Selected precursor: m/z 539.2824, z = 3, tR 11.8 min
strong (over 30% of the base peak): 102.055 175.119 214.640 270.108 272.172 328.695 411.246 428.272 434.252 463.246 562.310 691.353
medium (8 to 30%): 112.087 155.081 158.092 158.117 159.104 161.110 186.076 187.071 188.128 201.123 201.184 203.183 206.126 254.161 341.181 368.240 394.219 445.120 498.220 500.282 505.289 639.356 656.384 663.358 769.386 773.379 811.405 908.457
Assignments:
175.119,y1
428.272,y3
214.640,y3++
656.384,y5
328.695,y5++
463.246,y8++
434.252,b1
505.289,b2
562.310,b3
691.353,b4
158.092,y1-NH3
411.246,y3-NH3
206.126,y3-NH3++
639.356,y5-NH3
811.405,y7-NH3
908.457,y8-NH3
663.358,a4
155.081,int(PG)
187.071,int(GE)
254.161,int(PR)
270.108,int(PGD)
498.220,int(PGDVE)
102.055,E immonium
112.087,R-NH3 immonium
Assignment: (itraq8)-EAGEPGDVEPRR (99%)
Mods: an iTRAQ 8-plex tag on the N-terminus
Elemental formula: C60[13C]7H110N21[15N]O24
Matched intensity: 76%
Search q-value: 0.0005
Neutral mass: 1614.825 Da

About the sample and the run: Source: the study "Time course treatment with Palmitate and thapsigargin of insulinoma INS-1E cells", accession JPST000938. Sample from Rattus rattus. Sample details: material: INS-1E insulinoma cells; strain: INS-1E. Peptides were generated by digestion with trypsin. Peptides were fragmented with HCD and the spectra were recorded on LTQ Orbitrap Velos.